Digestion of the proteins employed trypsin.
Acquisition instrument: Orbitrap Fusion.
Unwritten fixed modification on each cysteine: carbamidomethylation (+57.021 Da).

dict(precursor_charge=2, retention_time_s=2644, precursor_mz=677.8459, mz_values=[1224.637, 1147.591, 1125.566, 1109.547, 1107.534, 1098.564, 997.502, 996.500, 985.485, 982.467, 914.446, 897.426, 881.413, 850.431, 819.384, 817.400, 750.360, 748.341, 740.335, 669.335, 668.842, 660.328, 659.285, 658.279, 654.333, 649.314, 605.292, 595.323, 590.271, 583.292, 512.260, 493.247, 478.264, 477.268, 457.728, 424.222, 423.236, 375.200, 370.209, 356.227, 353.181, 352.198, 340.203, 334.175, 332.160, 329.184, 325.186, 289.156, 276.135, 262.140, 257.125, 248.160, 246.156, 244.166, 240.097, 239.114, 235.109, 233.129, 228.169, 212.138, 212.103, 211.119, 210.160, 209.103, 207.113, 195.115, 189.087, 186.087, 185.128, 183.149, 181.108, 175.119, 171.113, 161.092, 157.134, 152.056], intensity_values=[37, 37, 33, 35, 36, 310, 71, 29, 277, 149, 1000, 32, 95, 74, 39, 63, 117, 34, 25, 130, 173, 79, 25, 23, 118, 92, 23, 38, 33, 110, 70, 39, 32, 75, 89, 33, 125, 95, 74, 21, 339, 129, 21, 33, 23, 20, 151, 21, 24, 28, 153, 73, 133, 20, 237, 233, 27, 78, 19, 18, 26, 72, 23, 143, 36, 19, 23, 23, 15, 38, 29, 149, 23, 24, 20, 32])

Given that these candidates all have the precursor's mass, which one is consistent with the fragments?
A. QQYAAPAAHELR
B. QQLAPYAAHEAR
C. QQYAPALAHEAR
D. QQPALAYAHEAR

The answer is QQLAPYAAHEAR, option B. Per candidate, the matched b and y ions number 3 for A, 15 for B, 8 for C and 9 for D.

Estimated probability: 0.99
Peak assignments: 157.134 = int. LA-CO, 175.119 = y1, 181.108 = int. AH-CO, 185.128 = int. LA, 207.113 = int. YA-CO, 209.103 = int. AH, 235.109 = int. YA, 239.114 = b2-H2O, 240.097 = b2-NH3, 246.156 = y2, 257.125 = b2, 332.160 = int. APY, 352.198 = b3-H2O, 353.181 = b3-NH3, 370.209 = b3, 375.200 = y3, 423.236 = b4-H2O, 424.222 = b4-NH3, 457.728 = y8++, 493.247 = y9++, 512.260 = y4, 583.292 = y5, 654.333 = y6, 668.842 = p-H2O++, 669.335 = p-NH3++, 817.400 = y7, 897.426 = y8-NH3, 914.446 = y8, 985.485 = y9, 1098.564 = y10, 1109.547 = b10
Likely also present: KVQFVTGDTQTK, charge 2, m/z 676.36; its peaks: 228.169 = b2, 248.160 = y2, 356.227 = b3, 477.268 = y4, 649.314 = y6, 750.360 = y7, 996.500 = y9